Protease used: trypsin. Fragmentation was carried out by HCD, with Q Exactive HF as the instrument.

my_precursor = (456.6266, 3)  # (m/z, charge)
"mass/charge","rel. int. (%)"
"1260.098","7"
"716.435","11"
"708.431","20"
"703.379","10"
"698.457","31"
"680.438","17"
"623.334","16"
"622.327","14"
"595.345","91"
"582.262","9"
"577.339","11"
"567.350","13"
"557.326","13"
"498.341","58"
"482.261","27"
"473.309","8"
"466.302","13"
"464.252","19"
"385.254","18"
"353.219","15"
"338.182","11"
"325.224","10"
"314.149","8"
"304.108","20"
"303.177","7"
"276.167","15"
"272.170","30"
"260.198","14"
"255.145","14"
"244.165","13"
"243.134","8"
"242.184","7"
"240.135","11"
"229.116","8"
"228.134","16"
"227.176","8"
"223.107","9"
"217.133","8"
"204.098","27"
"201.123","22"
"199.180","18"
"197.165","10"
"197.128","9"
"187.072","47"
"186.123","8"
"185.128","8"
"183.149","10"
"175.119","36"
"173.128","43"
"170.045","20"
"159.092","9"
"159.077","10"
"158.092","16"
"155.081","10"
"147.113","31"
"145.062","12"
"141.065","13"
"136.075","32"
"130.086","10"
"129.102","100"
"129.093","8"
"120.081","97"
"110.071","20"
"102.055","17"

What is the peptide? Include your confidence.
IKSDIISILIPR
Conf.: 0.99

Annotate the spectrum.
158.092 [y1-NH3]; 175.119 [y1]; 242.184 [b2]; 255.145 [y2-NH3]; 272.170 [y2]; 385.254 [y3]; 498.341 [y4]; 557.326 [b5]; 680.438 [y6-H2O]; 698.457 [y6]

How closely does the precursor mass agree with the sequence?
Against the calculated m/z of 456.6255, the error is +2.3 ppm.